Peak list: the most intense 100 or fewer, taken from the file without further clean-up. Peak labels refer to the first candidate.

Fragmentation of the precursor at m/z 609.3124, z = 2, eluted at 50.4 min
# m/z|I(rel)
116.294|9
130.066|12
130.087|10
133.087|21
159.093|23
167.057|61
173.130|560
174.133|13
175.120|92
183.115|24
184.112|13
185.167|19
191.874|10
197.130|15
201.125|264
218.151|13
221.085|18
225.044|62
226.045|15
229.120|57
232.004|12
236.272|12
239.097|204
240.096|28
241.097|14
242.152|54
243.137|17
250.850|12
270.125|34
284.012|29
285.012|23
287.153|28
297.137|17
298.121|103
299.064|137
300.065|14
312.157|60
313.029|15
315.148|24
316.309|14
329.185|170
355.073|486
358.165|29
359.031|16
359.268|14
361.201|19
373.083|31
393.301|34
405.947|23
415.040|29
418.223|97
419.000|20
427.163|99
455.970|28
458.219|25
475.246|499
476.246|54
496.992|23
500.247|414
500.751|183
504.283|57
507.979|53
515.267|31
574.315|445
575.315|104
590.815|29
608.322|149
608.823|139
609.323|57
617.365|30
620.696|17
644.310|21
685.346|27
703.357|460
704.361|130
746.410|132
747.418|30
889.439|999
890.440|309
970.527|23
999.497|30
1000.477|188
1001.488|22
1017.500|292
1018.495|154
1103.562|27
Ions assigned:
159.09	imm(W)
173.13	a2+
174.13	a2+ isotope
175.12	y1+
183.12	b2-H2O+
201.13	b2+
229.12	EV internal
242.15	LQ internal
287.15	QW-CO internal
312.16	b3-NH3+
315.15	QW internal
329.19	b3+
361.20	y2+
418.22	y3+
458.22	y4-NH3+
475.25	y4+
476.25	y4+ isotope
500.25	y8-H2O++
500.75	y8-H2O++ isotope
515.27	b4+
574.32	y5+
575.32	y5+ isotope
644.31	b5+
685.35	y6-H2O+
703.36	y6+
704.36	y6+ isotope
889.44	y7+
890.44	y7+ isotope
999.50	y8-H2O+
1000.48	y8-NH3+
1001.49	y8-NH3+ isotope
1017.50	y8+
1018.50	y8+ isotope
ID: SLQWEVGGWR
Probability: 0.99
Elemental formula: C56H80N16O15; Monoisotopic mass: 1216.5989 Da; Mass error: +9.3 ppm; Matched intensity: 70%; Bonds covered: 8 of 9; Source protein: RUS family member 1 (RUSF1, Q96GQ5); Residues: 31-40; Measured neutral mass: 1216.610 Da

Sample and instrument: Organism: Homo sapiens. Fragmented by HCD.